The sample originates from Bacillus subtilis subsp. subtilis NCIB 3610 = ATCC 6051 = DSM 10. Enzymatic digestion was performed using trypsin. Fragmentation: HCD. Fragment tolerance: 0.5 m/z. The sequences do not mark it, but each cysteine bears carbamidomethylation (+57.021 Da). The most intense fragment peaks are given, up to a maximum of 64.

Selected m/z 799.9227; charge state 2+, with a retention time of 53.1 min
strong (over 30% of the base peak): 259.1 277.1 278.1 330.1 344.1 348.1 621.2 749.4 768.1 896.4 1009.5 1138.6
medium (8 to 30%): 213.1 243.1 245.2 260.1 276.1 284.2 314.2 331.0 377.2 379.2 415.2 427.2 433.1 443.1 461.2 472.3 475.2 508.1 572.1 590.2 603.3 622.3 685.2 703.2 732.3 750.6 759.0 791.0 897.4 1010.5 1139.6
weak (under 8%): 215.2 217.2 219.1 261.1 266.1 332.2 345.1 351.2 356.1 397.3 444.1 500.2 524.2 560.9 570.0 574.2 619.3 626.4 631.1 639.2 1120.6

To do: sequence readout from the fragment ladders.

The precursor sits at m/z 799.9227 with charge 2+, so the neutral mass is 1597.831 Da.

y ladder, starting at 19.018 for water plus a proton, read from the C-terminus:
y2 278.1: +259.1 = perhaps C(+57.02) + V, or K/Q + M (order unknown)
y3 377.2: +99.1 = V
y4 524.2: +147.0 = F
y5 621.2: +97.0 = P
y6 749.4: +128.2 = K/Q
y7 896.4: +147.0 = F
y8 1009.5: +113.1 = L/I
y9 1138.6: +129.1 = E
From the last y ion to the intact peptide (MH+): 460.2 = an open gap

b series | from N-terminus | start H+ (1.007):
b2 277.1: +276.1 = perhaps E + F, or E + M(+15.99), or L/I + Y (order unknown)
b3 348.1: +71.0 = A
b4 461.2: +113.1 = L/I
b5 590.2: +129.0 = E
b6 703.2: +113.0 = L/I

The steps fix [276.1]ALELF(K/Q)PFV[259.1], where a mass stands for residues that they leave open. I and L are not distinguished.

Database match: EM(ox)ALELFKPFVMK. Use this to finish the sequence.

276.1 = EM(ox) (calculated 276.078)
259.1 = MK (calculated 259.135)
Whole peptide: calculated 1597.825 Da, measured 1597.831.

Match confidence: 0.99
Annotation:
* 278.1 = y2
* 377.2 = y3
* 524.2 = y4
* 621.2 = y5
* 749.4 = y6
* 896.4 = y7
* 1009.5 = y8
* 1138.6 = y9
* 570.0 = y9^2
* 626.4 = y10^2
* 277.1 = b2
* 348.1 = b3
* 461.2 = b4
* 590.2 = b5
* 703.2 = b6
* 603.3 = y5-H2O
* 1120.6 = y9-H2O
* 560.9 = y9-H2O^2
* 259.1 = b2-H2O
* 330.1 = b3-H2O
* 443.1 = b4-H2O
* 572.1 = b5-H2O
* 685.2 = b6-H2O
* 433.1 = a4
* 791.0 = precursor-H2O^2
* 622.3 = y5 iso1
* 897.4 = y7 iso1
* 1010.5 = y8 iso1
* 1139.6 = y9 iso1